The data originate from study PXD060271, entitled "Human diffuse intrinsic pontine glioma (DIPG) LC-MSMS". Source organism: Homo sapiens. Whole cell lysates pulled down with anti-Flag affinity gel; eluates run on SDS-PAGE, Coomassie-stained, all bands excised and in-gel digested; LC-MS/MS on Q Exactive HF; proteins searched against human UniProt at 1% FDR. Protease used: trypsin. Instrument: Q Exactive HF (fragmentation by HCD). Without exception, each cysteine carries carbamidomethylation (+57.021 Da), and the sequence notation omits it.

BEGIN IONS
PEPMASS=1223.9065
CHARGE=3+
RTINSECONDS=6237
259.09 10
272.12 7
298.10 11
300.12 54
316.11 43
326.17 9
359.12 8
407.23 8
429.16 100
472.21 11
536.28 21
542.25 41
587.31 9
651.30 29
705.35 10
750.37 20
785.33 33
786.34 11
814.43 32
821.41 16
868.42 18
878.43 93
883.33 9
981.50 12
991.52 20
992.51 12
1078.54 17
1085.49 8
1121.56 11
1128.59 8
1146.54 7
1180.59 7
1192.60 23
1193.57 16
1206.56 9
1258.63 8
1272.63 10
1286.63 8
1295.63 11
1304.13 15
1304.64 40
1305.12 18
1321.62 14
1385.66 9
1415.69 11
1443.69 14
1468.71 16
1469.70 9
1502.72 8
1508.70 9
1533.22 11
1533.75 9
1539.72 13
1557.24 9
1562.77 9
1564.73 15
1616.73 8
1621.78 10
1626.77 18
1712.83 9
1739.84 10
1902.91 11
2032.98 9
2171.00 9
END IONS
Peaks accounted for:
- 259.09: EE internal
- 272.12: a3+
- 298.10: GEE-H2O internal
- 300.12: b3+
- 316.11: GEE internal
- 326.17: PVE internal
- 359.12: NED internal
- 407.23: y3+
- 429.16: b4+
- 472.21: INED internal
- 536.28: y4+
- 542.25: b5+
- 587.31: y5-CH4SO+
- 651.30: y5+
- 705.35: PVEIHE internal
- 750.37: y6+
- 785.33: b7+
- 814.43: y8-CH4SO+
- 821.41: y7+
- 878.43: y8+
- 883.33: b8-NH3+
- 991.52: y9+
- 1078.54: y10+
- 1128.59: y11-CH4SO+
- 1192.60: y11+
- 1295.63: y23-NH3++
- 1304.13: y23++
- 1304.64: y23++ M+1
- 1321.62: y12+
- 1385.66: y24++
- 1468.71: y13+
- 1539.72: y14+
- 1562.77: y15-CH4SO+
- 1564.73: y27++
- 1626.77: y15+
- 1739.84: y16+
- 1902.91: y17+
Suggested sequence: [Acetyl]-AGEEINEDYPVEIHEYLSAFENSIGAVDEM[Oxidation]LK
Match confidence: very strong, 99%
Modified residues: acetylation on the N-terminus and oxidation on M30
Chemical formula: C161H241N37O59S
Error: +7.1 ppm
Intensity explained: 74%
Backbone bonds with an ion: 21 of 31
Protein: Nuclear nucleic acid-binding protein C1D (C1D, Q13901)
Location: 2-33
Taxon: Homo sapiens
Measured neutral mass: 3668.698 Da
Stretches of unproven order: A1-E3, N6-E7, P10-E15, M30-K32